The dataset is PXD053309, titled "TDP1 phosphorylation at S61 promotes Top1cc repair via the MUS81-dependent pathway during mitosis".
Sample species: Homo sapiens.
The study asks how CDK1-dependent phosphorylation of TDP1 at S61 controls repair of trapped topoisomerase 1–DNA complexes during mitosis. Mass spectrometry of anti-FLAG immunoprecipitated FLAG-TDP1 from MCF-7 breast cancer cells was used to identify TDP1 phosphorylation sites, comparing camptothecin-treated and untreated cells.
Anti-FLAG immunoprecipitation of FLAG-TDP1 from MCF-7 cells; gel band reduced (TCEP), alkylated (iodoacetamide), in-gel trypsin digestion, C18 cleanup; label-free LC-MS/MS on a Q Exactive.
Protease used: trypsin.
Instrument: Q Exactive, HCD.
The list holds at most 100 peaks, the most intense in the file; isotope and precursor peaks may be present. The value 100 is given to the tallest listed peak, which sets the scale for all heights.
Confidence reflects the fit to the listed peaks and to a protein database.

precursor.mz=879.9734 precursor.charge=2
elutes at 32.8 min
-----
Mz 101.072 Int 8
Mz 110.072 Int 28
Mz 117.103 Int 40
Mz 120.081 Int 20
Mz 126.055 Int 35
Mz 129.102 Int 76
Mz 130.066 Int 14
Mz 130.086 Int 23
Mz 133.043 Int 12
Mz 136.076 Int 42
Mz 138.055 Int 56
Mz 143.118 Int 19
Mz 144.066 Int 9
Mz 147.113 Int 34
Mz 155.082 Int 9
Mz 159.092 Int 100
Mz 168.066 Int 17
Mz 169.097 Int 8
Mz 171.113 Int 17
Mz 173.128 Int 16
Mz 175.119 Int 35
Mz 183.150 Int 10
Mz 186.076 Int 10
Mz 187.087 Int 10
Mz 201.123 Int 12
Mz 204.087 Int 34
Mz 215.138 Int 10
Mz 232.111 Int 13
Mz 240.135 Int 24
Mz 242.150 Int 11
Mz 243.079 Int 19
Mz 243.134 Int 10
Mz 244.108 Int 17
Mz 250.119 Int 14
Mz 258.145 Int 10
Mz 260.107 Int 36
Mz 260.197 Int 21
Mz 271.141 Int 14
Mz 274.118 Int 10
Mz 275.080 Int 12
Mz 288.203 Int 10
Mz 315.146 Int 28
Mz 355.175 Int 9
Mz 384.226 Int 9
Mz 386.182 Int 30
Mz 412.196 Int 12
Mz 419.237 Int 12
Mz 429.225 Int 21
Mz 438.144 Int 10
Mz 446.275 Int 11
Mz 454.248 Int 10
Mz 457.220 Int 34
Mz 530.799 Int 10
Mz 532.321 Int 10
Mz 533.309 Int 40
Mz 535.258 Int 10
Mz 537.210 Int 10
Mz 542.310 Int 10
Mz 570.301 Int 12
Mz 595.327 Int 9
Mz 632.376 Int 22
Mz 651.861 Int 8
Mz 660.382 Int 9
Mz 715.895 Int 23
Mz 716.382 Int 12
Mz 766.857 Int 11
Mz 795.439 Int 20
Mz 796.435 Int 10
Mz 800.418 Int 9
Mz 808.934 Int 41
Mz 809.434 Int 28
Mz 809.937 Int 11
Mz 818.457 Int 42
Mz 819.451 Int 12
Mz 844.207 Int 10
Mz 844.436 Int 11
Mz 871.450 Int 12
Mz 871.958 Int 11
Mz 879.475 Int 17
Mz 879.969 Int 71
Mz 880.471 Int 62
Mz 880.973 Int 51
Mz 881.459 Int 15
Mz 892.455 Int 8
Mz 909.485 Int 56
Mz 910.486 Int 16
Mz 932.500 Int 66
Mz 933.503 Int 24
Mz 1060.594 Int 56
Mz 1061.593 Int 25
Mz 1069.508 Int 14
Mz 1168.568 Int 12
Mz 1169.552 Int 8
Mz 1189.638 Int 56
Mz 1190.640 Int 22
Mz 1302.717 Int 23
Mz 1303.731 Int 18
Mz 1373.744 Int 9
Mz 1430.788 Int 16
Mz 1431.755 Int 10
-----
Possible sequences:
  AAWGALEKNGTQLMIR (99%)
Formula: C77H127N23O22S | Theoretical neutral mass: 1757.9247 Da | Error: +4.3 ppm | Matched intensity: 48% | Cleavages seen: 14 of 15 | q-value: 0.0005 | Protein: Tyrosyl-DNA phosphodiesterase 1 (TDP1, Q9NUW8) | Protein positions: 520-535
Peak identities: 101.072 Imm-Q, 159.092 Imm-W, 175.119 y(1)+, 242.150 internal GAL, 288.203 y(2)+, 315.146 internal AWG, 386.182 b(4)+, 419.237 y(3)+, 429.225 a(5)+, 457.220 b(5)+, 530.799 y(9)++, 532.321 y(4)+, 542.310 a(6)+, 570.301 b(6)+, 595.327 y(10)++, 651.861 y(11)++, 660.382 y(5)+, 715.895 y(13)++, 800.418 y(14)-NH3++, 808.934 y(14)++, 809.434 y(14)++ M+1, 809.937 y(14)++ M+2, 818.457 y(7)+, 844.436 y(15)++, 871.450 prec-NH3++, 871.958 prec-NH3++ M+1, 879.969 prec++, 880.471 prec++ M+1, 880.973 prec++ M+2, 932.500 y(8)+, 933.503 y(8)+ M+1, 1060.594 y(9)+, 1061.593 y(9)+ M+1, 1189.638 y(10)+, 1190.640 y(10)+ M+1, 1302.717 y(11)+, 1303.731 y(11)+ M+1, 1373.744 y(12)+, 1430.788 y(13)+